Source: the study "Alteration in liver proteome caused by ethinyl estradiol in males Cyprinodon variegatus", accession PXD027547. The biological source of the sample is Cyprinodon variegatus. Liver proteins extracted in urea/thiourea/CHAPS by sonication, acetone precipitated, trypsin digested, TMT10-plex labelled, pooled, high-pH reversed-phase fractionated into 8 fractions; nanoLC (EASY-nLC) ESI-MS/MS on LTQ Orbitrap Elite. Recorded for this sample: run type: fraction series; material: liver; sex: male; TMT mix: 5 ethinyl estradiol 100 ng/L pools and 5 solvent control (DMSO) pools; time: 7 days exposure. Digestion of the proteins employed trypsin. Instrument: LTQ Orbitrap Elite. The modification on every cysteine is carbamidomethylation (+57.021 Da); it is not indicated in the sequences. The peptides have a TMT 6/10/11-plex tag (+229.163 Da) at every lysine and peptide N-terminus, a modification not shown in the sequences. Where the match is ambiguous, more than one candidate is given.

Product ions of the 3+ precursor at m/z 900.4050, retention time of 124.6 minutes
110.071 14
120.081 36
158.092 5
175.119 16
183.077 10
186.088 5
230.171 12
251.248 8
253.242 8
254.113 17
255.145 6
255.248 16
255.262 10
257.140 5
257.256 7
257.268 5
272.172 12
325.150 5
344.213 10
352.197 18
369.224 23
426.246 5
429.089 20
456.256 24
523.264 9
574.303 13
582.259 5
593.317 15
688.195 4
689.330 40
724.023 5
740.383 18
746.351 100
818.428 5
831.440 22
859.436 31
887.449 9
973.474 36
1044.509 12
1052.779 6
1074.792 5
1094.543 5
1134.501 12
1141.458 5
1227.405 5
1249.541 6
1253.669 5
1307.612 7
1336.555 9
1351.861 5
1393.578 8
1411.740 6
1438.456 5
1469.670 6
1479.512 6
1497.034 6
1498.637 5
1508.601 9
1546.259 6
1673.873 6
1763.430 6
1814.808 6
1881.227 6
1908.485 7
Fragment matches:
175.119  y1 +R
272.172  y2 +P
369.224  y3 +P
456.256  y4 +S
593.317  y5 +H
740.383  y6 +F
887.449  y7 +F
1249.541  y10 +DSC
344.213  b1 +N
574.303  b3 +TE
689.330  b4 +D
746.351  b5 +G
859.436  b6 +L
973.474  b7 +N
1044.509  b8 +A
158.092  y1-NH3
255.145  y2-NH3
352.197  y3-NH3
831.440  a6
186.088  internal NA
110.071  H immonium
120.081  F immonium
230.171  tag ion
First choice: NTEDGLNAFDGSDSCFFHSPPR, 0.99
Modifications: only the fixed ones; Monoisotopic mass: 2698.1921 Da; Precursor error: +0.4 ppm; Bond coverage: 15 of 21; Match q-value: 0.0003; Residues whose order the peaks leave open: T2-E3, F9-S12, D13-C15